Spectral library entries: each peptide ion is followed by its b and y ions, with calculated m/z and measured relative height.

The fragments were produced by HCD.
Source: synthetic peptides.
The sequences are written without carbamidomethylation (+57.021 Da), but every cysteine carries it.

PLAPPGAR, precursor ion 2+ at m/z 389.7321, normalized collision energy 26
175.119	30	y1
211.144	509	b2
249.145	180	y5²⁺
282.181	240	b3
284.664	10	y6²⁺
379.234	10	b4
400.230	150	y4
497.283	859	y5
568.320	999	y6
681.404	350	y7

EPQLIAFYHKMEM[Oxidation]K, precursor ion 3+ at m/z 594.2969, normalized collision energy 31
147.113	60	y1
294.148	119	y2
410.196	104	y6²⁺
423.191	30	y3
491.728	179	y7²⁺
554.231	104	y4
565.262	328	y8²⁺
600.781	999	y9²⁺
657.323	656	y10²⁺
682.326	149	y5
713.865	298	y11²⁺
777.894	89	y12²⁺
819.385	164	y6
982.448	119	y7
1129.517	45	y8
1200.554	60	y9

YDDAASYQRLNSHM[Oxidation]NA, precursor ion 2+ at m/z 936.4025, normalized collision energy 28
351.133	400	y3
394.124	220	b3
465.162	180	b4
488.192	310	y4
536.199	130	b5
575.224	380	y5
668.807	160	y11²⁺
689.267	140	y6
704.325	190	y12²⁺
739.844	649	y13²⁺
761.339	619	b13²⁺
797.357	999	y14²⁺
834.857	879	b14²⁺
854.871	549	y15²⁺
891.879	679	b15²⁺
958.452	180	y8
1070.454	210	b9
1086.511	220	y9
1183.538	160	b10
1249.574	220	y10
1297.581	320	b11
1336.606	310	y11
1384.613	270	b12
1407.643	170	y12

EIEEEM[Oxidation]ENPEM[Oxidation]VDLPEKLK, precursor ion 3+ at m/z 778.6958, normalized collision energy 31
147.113	120	y1
243.134	300	b2
260.197	130	y2
307.697	80	y5²⁺
364.239	50	y6²⁺
372.177	60	b3
388.292	110	y3
421.753	20	y7²⁺
471.287	30	y8²⁺
501.219	20	b4
517.334	20	y4
544.805	110	y9²⁺
609.326	20	y10²⁺
614.387	769	y5
657.852	709	y11²⁺
714.874	240	y12²⁺
727.471	410	y6
779.395	999	y13²⁺
842.498	410	y7
852.913	200	y14²⁺
917.434	140	y15²⁺
941.567	220	y8
981.955	120	y16²⁺
1020.383	30	b8
1046.477	160	y17²⁺
1088.602	180	y9
1217.645	20	y10
1314.697	240	y11

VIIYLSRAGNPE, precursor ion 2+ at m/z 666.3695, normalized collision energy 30
148.060	50	y1
213.160	729	b2
245.113	999	y2
326.244	230	b3
359.156	30	y3
423.266	20	b7²⁺
487.215	20	y5
489.307	80	b4
560.293	10	y10²⁺
602.391	10	b5
643.316	80	y6
730.348	360	y7
843.432	380	y8
845.524	70	b7
916.561	20	b8
973.583	50	b9
1006.495	549	y9
1087.626	420	b10
1119.579	490	y10
1232.663	20	y11

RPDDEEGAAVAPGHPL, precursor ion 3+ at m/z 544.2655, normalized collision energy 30
132.102	30	y1
229.155	190	y2
254.161	30	b2
260.648	350	y5²⁺
296.166	100	y6²⁺
366.214	80	y3
369.188	30	b3
371.654	50	b6²⁺
400.164	170	b7²⁺
423.235	60	y4
435.683	400	b8²⁺
471.202	280	b9²⁺
484.215	50	b4
520.288	999	y5
520.736	50	b10²⁺
591.325	699	y6
613.258	100	b5
690.393	210	y7
742.300	70	b6
761.430	110	y8
799.322	410	b7
870.359	609	b8
889.489	20	y10
941.396	959	b9
1040.464	110	b10
1111.501	30	b11

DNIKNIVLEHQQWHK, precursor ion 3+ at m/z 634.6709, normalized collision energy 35
147.113	460	y1
230.077	999	b2
284.172	300	y2
343.161	120	b3
432.217	180	y6²⁺
470.251	120	y3
471.256	70	b4
496.738	40	y7²⁺
553.281	140	y8²⁺
585.299	190	b5
588.822	60	b10²⁺
598.310	100	y4
602.815	140	y9²⁺
652.852	60	b11²⁺
659.357	100	y10²⁺
698.383	240	b6
716.378	230	y11²⁺
716.881	270	b12²⁺
726.368	110	y5
780.426	290	y12²⁺
797.452	110	b7
836.968	60	y13²⁺
863.427	280	y6
910.536	40	b8
992.470	190	y7
1039.578	50	b9
1105.554	160	y8
1204.622	80	y9